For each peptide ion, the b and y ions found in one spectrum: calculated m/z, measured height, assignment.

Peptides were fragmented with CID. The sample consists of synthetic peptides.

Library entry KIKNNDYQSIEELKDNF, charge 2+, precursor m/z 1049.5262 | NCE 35
```text
- 370.281 = 40 b3
- 523.251 = 240 y4
- 598.367 = 40 b5
- 636.335 = 230 y5
- 667.341 = 20 b11^2+
- 693.333 = 10 y11^2+
- 713.394 = 460 b6
- 731.862 = 90 b12^2+
- 750.846 = 40 y12^2+
- 765.378 = 200 y6
- 788.404 = 120 b13^2+
- 807.868 = 110 y13^2+
- 852.452 = 320 b14^2+
- 876.457 = 300 b7
- 894.420 = 320 y7
- 909.965 = 1000 b15^2+
- 928.937 = 280 y15^2+
- 966.987 = 610 b16^2+
- 985.479 = 290 y16^2+
- 1004.516 = 330 b8
- 1007.504 = 90 y8
- 1091.548 = 90 b9
- 1094.536 = 230 y9
- 1204.632 = 380 b10
- 1222.595 = 70 y10
- 1333.675 = 340 b11
- 1385.658 = 530 y11
- 1462.717 = 340 b12
- 1500.685 = 60 y12
- 1575.801 = 330 b13
- 1614.728 = 50 y13
- 1703.896 = 20 b14
- 1728.771 = 140 y14
- 1856.866 = 10 y15
```

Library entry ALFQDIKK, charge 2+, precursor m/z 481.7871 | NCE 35
```text
- 185.128 = 111 b2
- 388.292 = 111 y3
- 389.727 = 1000 y6^2+
- 408.734 = 111 b7^2+
- 446.269 = 222 y7^2+
- 460.255 = 111 b4
- 503.319 = 167 y4
- 575.282 = 56 b5
- 631.377 = 278 y5
- 688.366 = 111 b6
- 778.446 = 722 y6
```

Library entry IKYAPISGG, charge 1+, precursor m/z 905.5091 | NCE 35
```text
- 333.177 = 10 y4
- 430.230 = 1000 y5
- 476.287 = 140 b4
- 501.267 = 340 y6
- 573.340 = 120 b5
- 664.330 = 210 y7
- 686.424 = 360 b6
- 773.456 = 550 b7
- 792.425 = 80 y8
- 830.477 = 330 b8
```

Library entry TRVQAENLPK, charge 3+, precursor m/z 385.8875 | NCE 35
```text
- 129.582 = 121 b2^2+
- 147.113 = 76 y1
- 179.116 = 15 b3^2+
- 236.150 = 91 y4^2+
- 243.145 = 515 b4^2+
- 244.166 = 439 y2
- 258.156 = 348 b2
- 278.664 = 364 b5^2+
- 300.671 = 106 y5^2+
- 336.190 = 258 y6^2+
- 343.185 = 697 b6^2+
- 357.250 = 424 y3
- 400.219 = 167 y7^2+
- 449.753 = 697 y8^2+
- 456.749 = 545 b8^2+
- 471.293 = 1000 y4
- 485.283 = 333 b4
- 505.275 = 91 b9^2+
- 527.804 = 45 y9^2+
- 556.320 = 227 b5
- 600.335 = 439 y5
- 671.372 = 591 y6
- 685.363 = 45 b6
- 799.431 = 45 y7
```

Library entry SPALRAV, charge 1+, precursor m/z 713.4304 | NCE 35
```text
- 256.129 = 180 b3
- 345.224 = 40 y3
- 369.213 = 160 b4
- 458.309 = 90 y4
- 525.314 = 1000 b5
- 529.346 = 150 y5
- 596.352 = 430 b6
- 626.398 = 80 y6
```

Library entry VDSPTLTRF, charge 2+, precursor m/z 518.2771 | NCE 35
```text
- 166.086 = 300 y1
- 215.103 = 233 b2
- 302.135 = 233 b3
- 322.187 = 167 y2
- 367.713 = 333 y6^2+
- 399.187 = 33 b4
- 411.229 = 767 y7^2+
- 423.235 = 333 y3
- 435.738 = 1000 b8^2+
- 468.743 = 200 y8^2+
- 500.235 = 667 b5
- 536.319 = 133 y4
- 613.319 = 100 b6
- 637.367 = 200 y5
- 714.367 = 33 b7
- 734.420 = 600 y6
- 821.452 = 567 y7
- 870.468 = 433 b8
- 936.479 = 67 y8
```

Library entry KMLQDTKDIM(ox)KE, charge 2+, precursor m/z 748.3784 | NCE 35
```text
- 276.155 = 48 y2
- 423.191 = 32 y3
- 501.285 = 32 b4
- 536.275 = 65 y4
- 537.287 = 81 b9^2+
- 562.269 = 32 y9^2+
- 610.804 = 65 b10^2+
- 616.312 = 113 b5
- 618.811 = 81 y10^2+
- 651.302 = 81 y5
- 674.852 = 1000 b11^2+
- 684.331 = 306 y11^2+
- 717.360 = 419 b6
- 779.397 = 16 y6
- 845.455 = 32 b7
- 880.444 = 97 y7
- 960.482 = 97 b8
- 995.471 = 32 y8
- 1073.566 = 65 b9
- 1123.530 = 32 y9
- 1220.601 = 81 b10
- 1236.614 = 32 y10
- 1367.655 = 48 y11
```

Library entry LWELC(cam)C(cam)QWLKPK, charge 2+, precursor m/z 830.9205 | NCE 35
```text
- 244.166 = 260 y2
- 300.171 = 330 b2
- 372.261 = 400 y3
- 429.213 = 270 b3
- 485.345 = 160 y4
- 542.297 = 100 b4
- 560.276 = 100 y8^2+
- 616.818 = 400 y9^2+
- 671.424 = 320 y5
- 681.339 = 810 y10^2+
- 702.328 = 80 b5
- 757.868 = 40 b11^2+
- 774.379 = 580 y11^2+
- 799.482 = 210 y6
- 862.359 = 80 b6
- 959.513 = 530 y7
- 990.417 = 280 b7
- 1119.544 = 1000 y8
- 1176.496 = 380 b8
- 1232.628 = 670 y9
- 1289.581 = 690 b9
- 1361.670 = 580 y10
- 1417.676 = 250 b10
```

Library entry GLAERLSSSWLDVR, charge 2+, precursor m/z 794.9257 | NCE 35
```text
- 274.187 = 390 y2
- 502.298 = 10 y4
- 527.294 = 20 b5
- 609.833 = 60 y10^2+
- 640.378 = 10 b6
- 688.378 = 20 y5
- 709.873 = 20 y12^2+
- 727.410 = 10 b7
- 766.415 = 20 y13^2+
- 775.410 = 20 y6
- 814.442 = 10 b8
- 862.442 = 20 y7
- 901.474 = 10 b9
- 949.474 = 30 y8
- 1062.558 = 50 y9
- 1087.553 = 20 b10
- 1200.637 = 30 b11
- 1218.659 = 10 y10
- 1315.664 = 1000 b12
- 1414.733 = 40 b13
```

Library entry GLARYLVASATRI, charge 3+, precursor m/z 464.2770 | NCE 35
```text
- 171.113 = 33 b2
- 230.648 = 22 y4^2+
- 242.150 = 66 b3
- 274.164 = 187 y5^2+
- 288.203 = 77 y2
- 309.682 = 297 y6^2+
- 337.703 = 231 b6^2+
- 359.216 = 88 y7^2+
- 387.237 = 769 b7^2+
- 389.251 = 517 y3
- 398.251 = 604 b4
- 415.758 = 55 y8^2+
- 422.756 = 1000 b8^2+
- 460.288 = 77 y4
- 497.290 = 22 y9^2+
- 501.790 = 209 b10^2+
- 547.320 = 670 y5
- 552.314 = 99 b11^2+
- 561.314 = 33 b5
- 575.341 = 88 y10^2+
- 610.859 = 77 y11^2+
- 618.357 = 615 y6
- 630.365 = 659 b12^2+
- 667.401 = 33 y12^2+
- 674.398 = 198 b6
- 717.425 = 66 y7
- 773.467 = 406 b7
- 844.504 = 121 b8
```

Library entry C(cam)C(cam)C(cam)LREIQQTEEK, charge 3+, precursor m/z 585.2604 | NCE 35
```text
- 276.155 = 130 y2
- 321.069 = 80 b2
- 375.646 = 60 b5^2+
- 381.685 = 10 y6^2+
- 405.198 = 20 y3
- 438.227 = 20 y7^2+
- 440.167 = 250 b6^2+
- 481.099 = 60 b3
- 496.709 = 110 b7^2+
- 502.748 = 30 y8^2+
- 506.246 = 100 y4
- 560.738 = 80 b8^2+
- 580.799 = 20 y9^2+
- 594.183 = 10 b4
- 624.768 = 90 b9^2+
- 634.304 = 120 y5
- 637.341 = 230 y10^2+
- 675.292 = 30 b10^2+
- 717.356 = 1000 y11^2+
- 739.813 = 60 b11^2+
- 750.284 = 30 b5
- 762.363 = 260 y6
- 797.372 = 250 y12^2+
- 804.334 = 50 b12^2+
- 875.447 = 30 y7
- 879.327 = 80 b6
- 992.411 = 80 b7
- 1004.490 = 30 y8
- 1120.470 = 40 b8
- 1248.528 = 10 b9
```

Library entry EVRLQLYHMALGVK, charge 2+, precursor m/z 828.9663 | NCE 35
```text
- 303.203 = 80 y3
- 385.219 = 30 b3
- 416.287 = 90 y4
- 451.758 = 10 b7^2+
- 487.324 = 110 y5
- 498.303 = 20 b4
- 516.289 = 10 y9^2+
- 520.288 = 230 b8^2+
- 585.808 = 330 b9^2+
- 618.364 = 100 y6
- 621.327 = 530 b10^2+
- 626.362 = 40 b5
- 636.860 = 10 y11^2+
- 677.869 = 280 b11^2+
- 706.379 = 900 b12^2+
- 714.911 = 90 y12^2+
- 739.446 = 90 b6
- 755.423 = 390 y7
- 764.445 = 1000 y13^2+
- 902.509 = 190 b7
- 918.487 = 70 y8
- 1031.571 = 50 y9
- 1039.568 = 170 b8
- 1159.629 = 30 y10
- 1170.609 = 180 b9
- 1241.646 = 110 b10
- 1272.713 = 50 y11
- 1354.730 = 150 b11
- 1411.751 = 30 b12
- 1510.820 = 30 b13
```

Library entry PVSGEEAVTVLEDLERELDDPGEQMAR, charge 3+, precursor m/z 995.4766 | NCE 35
```text
- 470.225 = 31 b5
- 505.255 = 31 y4
- 599.267 = 46 b6
- 670.304 = 77 b7
- 708.830 = 31 y12^2+
- 769.373 = 77 b8
- 773.352 = 15 y13^2+
- 788.372 = 1000 y7
- 829.894 = 77 y14^2+
- 870.420 = 46 b9
- 887.407 = 46 y15^2+
- 903.399 = 292 y8
- 927.460 = 46 b17^2+
- 951.929 = 123 y16^2+
- 969.489 = 31 b10
- 984.002 = 31 b18^2+
- 1008.471 = 77 y17^2+
- 1018.426 = 46 y9
- 1041.516 = 231 b19^2+
- 1058.005 = 108 y18^2+
- 1082.573 = 62 b11
- 1099.029 = 446 b20^2+
- 1108.529 = 246 y19^2+
- 1158.063 = 215 y20^2+
- 1193.581 = 169 y21^2+
- 1240.587 = 15 b23^2+
- 1258.103 = 185 y22^2+
- 1260.552 = 15 y11
- 1322.624 = 62 y23^2+
- 1351.135 = 31 y24^2+
```

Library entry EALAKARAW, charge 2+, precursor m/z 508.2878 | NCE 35
```text
- 201.087 = 286 b2
- 205.097 = 286 y1
- 276.134 = 71 y2
- 292.674 = 214 b6^2+
- 314.171 = 214 b3
- 316.187 = 214 y5^2+
- 351.706 = 214 y6^2+
- 370.724 = 143 b7^2+
- 385.208 = 71 b4
- 406.243 = 500 b8^2+
- 408.248 = 1000 y7^2+
- 432.235 = 214 y3
- 443.767 = 643 y8^2+
- 503.272 = 714 y4
- 631.367 = 857 y5
- 702.405 = 929 y6
- 811.478 = 143 b8
- 815.489 = 214 y7
```